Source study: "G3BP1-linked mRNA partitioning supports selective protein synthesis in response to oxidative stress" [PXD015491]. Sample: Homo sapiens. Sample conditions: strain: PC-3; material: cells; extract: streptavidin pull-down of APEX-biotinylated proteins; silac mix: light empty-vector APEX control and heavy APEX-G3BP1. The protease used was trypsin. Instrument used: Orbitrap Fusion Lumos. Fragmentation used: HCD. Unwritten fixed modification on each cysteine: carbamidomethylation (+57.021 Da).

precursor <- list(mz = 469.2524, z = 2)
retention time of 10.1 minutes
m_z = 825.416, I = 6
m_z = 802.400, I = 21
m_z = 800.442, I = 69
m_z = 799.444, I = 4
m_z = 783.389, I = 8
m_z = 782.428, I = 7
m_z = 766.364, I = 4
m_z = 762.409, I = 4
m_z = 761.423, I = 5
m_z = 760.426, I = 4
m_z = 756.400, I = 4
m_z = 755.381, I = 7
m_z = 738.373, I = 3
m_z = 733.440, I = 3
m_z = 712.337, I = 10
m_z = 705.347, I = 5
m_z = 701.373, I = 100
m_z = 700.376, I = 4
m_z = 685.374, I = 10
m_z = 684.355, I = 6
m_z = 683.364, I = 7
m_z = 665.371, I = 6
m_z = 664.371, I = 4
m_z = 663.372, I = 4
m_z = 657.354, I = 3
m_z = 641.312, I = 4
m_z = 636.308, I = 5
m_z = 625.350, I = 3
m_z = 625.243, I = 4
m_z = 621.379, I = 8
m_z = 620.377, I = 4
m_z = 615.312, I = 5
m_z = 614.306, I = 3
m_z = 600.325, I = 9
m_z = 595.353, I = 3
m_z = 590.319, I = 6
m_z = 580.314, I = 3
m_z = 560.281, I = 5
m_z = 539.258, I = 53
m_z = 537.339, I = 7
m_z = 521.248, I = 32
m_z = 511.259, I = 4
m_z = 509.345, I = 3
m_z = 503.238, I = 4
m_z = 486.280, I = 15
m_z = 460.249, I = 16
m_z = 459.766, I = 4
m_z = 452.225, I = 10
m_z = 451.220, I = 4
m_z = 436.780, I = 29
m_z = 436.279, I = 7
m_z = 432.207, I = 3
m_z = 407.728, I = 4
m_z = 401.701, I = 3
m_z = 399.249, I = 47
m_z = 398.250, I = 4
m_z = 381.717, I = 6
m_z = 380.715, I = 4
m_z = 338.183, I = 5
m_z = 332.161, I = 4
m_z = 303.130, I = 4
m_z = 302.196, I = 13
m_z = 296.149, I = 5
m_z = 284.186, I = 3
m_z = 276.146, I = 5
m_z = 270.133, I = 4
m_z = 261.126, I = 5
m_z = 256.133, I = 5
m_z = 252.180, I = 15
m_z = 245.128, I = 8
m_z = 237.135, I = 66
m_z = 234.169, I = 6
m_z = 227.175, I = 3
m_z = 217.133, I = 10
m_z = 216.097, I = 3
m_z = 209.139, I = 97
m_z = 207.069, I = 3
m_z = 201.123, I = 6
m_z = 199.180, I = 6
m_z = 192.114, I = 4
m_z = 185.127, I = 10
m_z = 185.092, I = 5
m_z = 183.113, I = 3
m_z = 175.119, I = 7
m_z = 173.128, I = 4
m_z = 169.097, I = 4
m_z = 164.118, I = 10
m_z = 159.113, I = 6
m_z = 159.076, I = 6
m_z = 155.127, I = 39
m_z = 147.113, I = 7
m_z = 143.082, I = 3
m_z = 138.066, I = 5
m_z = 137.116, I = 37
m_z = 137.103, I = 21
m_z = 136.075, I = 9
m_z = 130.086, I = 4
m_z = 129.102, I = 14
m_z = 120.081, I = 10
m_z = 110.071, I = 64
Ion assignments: 155.13 is y(1)+; 302.20 is y(2)+; 399.25 is y(3)+; 486.28 is y(4)+; 600.33 is y(5)+; 701.37 is y(6)+; 800.44 is y(7)+; 237.14 is b(2)+; 338.18 is b(3)+; 452.23 is b(4)+; 539.26 is b(5)+; 270.13 is b(5)++; 636.31 is b(6)+; 137.12 is y(1)-H2O+; 284.19 is y(2)-H2O+; 683.36 is y(6)-H2O+; 782.43 is y(7)-H2O+; 521.25 is b(5)-H2O+; 261.13 is b(5)-H2O++; 209.14 is a(2)+; 460.25 is parent-H2O++; 173.13 is VT-CO internal; 183.11 is VT-H2O internal; 185.09 is SP internal; 201.12 is VT internal; 216.10 is TN internal; 217.13 is PF-CO internal; 245.13 is PF internal; 303.13 is TNS internal; 332.16 is SPF internal; 110.07 is imm H; 120.08 is imm F
Candidate: HVTNSPFK[+8.0142], probability 99%
Modified residues: a heavy SILAC label on K8
Formula: C36[13C]6H64N10[15N]2O12
Intensity explained: 65%
From protein: Filamin-C (FLNC, Q14315)
Protein positions: 2023-2030
Protein's organism: Homo sapiens